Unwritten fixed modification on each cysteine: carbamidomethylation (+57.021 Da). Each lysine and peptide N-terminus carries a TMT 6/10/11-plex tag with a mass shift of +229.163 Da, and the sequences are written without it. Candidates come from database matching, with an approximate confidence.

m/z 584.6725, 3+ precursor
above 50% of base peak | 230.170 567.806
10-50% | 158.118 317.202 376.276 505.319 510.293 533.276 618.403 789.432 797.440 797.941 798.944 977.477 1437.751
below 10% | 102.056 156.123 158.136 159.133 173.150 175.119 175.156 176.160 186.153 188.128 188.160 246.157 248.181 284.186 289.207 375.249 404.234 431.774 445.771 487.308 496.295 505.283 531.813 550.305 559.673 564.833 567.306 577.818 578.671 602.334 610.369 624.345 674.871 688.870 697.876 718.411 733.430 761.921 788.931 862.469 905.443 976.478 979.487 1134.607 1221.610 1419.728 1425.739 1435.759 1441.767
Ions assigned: 376.276 y1+ +K | 505.319 y2+ +E | 618.403 y3+ +L | 733.430 y4+ +D | 862.469 y5+ +E | 610.369 y6++ +K | 718.411 y8++ +SE | 317.202 b1+ +S | 404.234 b2+ +S | 533.276 b3+ +E | 445.771 b4++ +K | 510.293 b5++ +E | 1134.607 b6+ +D | 567.806 b6++ | 624.345 b7++ +L | 688.870 b8++ +E | 487.308 y2-H2O+ | 289.207 a1+ | 505.283 a3+ | 578.671 prec-H2O+++ | 602.334 int(KED) | 102.056 Imm-E | 230.170 intact tag
Candidate peptides:
* SSEKEDLEK, probability 0.99
Mods: only the fixed ones | Calculated mass: 1750.9921 Da | Error: +2.0 ppm | Protein: Guanylate cyclase soluble subunit alpha-1 (Gucy1a1, Q9ERL9) | Taxon: Mus musculus | Measured neutral mass: 1750.996 Da

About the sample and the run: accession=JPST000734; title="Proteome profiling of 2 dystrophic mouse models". The biological source of the sample is Mus musculus. Enzyme: trypsin. Instrument = Q Exactive; fragmentation = HCD.